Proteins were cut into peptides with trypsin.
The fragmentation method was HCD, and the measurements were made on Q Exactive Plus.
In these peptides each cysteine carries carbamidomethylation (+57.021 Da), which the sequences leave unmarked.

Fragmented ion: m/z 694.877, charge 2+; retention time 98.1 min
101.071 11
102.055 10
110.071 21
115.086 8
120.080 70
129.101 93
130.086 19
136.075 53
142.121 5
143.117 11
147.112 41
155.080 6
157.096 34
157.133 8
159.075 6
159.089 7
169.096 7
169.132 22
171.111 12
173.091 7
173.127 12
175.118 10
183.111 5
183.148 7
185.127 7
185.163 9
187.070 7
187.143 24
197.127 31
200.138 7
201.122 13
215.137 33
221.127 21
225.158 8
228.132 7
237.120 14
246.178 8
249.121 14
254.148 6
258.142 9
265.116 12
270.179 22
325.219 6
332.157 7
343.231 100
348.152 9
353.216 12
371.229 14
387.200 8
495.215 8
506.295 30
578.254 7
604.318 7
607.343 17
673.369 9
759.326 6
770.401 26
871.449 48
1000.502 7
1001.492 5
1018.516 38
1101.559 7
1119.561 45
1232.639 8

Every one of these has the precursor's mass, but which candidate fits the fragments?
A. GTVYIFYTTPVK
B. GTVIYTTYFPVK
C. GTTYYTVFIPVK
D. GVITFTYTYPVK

Selected: D, GVITFTYTYPVK. b and y ion matches: 5 for A, 7 for B, 4 for C and 13 for D.

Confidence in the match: firm, 99%
Peaks accounted for:
ion	m/z
imm. F	120.080
a(2)	129.101
y(1)-NH3	130.086
imm. Y	136.075
y(1)	147.112
b(2)	157.096
PV-CO internal	169.132
IT-CO internal	187.143
PV internal	197.127
IT internal	215.137
TF-CO internal	221.127
TY-CO internal	237.120
y(2)	246.178
TF internal	249.121
TY internal	265.116
b(3)	270.179
y(3)-H2O	325.219
y(3)	343.231
b(4)-H2O	353.216
b(4)	371.229
y(4)	506.295
y(5)	607.343
y(6)	770.401
y(7)	871.449
y(8)-H2O	1000.502
y(8)-NH3	1001.492
y(8)	1018.516
y(9)-H2O	1101.559
y(9)	1119.561
y(10)	1232.639